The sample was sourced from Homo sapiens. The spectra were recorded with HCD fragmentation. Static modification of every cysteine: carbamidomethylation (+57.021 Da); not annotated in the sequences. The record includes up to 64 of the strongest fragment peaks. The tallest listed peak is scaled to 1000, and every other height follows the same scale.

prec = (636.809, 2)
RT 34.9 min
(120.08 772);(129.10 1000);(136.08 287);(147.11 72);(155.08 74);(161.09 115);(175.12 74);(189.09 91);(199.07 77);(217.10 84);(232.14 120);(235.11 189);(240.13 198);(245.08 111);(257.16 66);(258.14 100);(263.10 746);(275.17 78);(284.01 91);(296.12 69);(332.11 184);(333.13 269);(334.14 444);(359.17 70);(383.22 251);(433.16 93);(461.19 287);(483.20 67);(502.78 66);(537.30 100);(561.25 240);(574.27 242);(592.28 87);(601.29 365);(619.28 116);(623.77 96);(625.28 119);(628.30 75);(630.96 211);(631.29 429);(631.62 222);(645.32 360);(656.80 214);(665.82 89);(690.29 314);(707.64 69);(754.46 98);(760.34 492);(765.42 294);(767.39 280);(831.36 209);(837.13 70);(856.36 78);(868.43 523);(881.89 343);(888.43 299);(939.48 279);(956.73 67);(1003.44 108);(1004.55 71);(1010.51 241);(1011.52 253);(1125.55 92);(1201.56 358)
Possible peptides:
1. FDAATTEYVQK	secure, 99%
Modified residues: none; Formula: C57H85N13O20; Monoisotopic mass: 1271.6034 Da; Explained intensity: 40%; Organism: Homo sapiens
Peak labels: imm. F at 120.08, y(1)-H2O+ at 129.10, imm. Y at 136.08, y(1)+ at 147.11, a(2)+ at 235.11, y(2)-H2O+ at 257.16, y(2)-NH3+ at 258.14, b(2)+ at 263.10, y(2)+ at 275.17, b(3)+ at 334.14, y(4)+ at 537.30, y(6)+ at 767.39, y(7)+ at 868.43, y(8)+ at 939.48, y(9)+ at 1010.51, y(9)+ isotope at 1011.52